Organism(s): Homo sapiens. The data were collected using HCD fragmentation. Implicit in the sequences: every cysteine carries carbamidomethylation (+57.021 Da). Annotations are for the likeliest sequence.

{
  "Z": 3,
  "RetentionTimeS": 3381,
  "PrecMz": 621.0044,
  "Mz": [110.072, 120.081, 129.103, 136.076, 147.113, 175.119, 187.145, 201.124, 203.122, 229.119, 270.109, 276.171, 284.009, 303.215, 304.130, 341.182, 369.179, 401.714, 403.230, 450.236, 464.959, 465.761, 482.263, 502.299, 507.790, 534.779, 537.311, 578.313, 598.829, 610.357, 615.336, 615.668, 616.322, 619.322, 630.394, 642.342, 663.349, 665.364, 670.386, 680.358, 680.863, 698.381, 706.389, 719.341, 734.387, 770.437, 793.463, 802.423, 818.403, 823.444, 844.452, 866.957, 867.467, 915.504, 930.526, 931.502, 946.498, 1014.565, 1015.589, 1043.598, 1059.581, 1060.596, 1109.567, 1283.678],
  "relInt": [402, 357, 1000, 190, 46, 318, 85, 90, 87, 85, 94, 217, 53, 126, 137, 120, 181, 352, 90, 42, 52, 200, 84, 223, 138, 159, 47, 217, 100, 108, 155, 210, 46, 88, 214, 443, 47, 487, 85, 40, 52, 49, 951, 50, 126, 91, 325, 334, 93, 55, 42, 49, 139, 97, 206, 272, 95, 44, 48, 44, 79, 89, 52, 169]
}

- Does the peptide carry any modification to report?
  No.

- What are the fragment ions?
  175.119 = y1 +R, 403.230 = y3 +LD, 502.299 = y4 +V, 665.364 = y5 +Y, 802.423 = y6 +H, 401.714 = y6²⁺, 915.504 = y7 +I, 1014.565 = y8 +V, 507.790 = y8²⁺, 1283.678 = y11 +PGD, 642.342 = y11²⁺, 706.389 = y12²⁺ +K, 823.444 = y14²⁺ +SF, 866.957 = y15²⁺ +S, 450.236 = b4, 946.498 = b9, 1059.581 = b10 +I, 598.829 = b11²⁺ +H, 680.358 = b12²⁺ +Y, 201.124 = int LD-CO, 229.119 = int LD, 270.109 = int PGD, 276.171 = int FK, 369.179 = int PGDV, 482.263 = int PGDVI, 619.322 = int PGDVIH, 110.072 = imm H, 120.081 = imm F, 136.076 = imm Y, 680.863 = b12²⁺ isotope

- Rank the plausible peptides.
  {"KSSFKPGDVIHYVLDR": "99%"}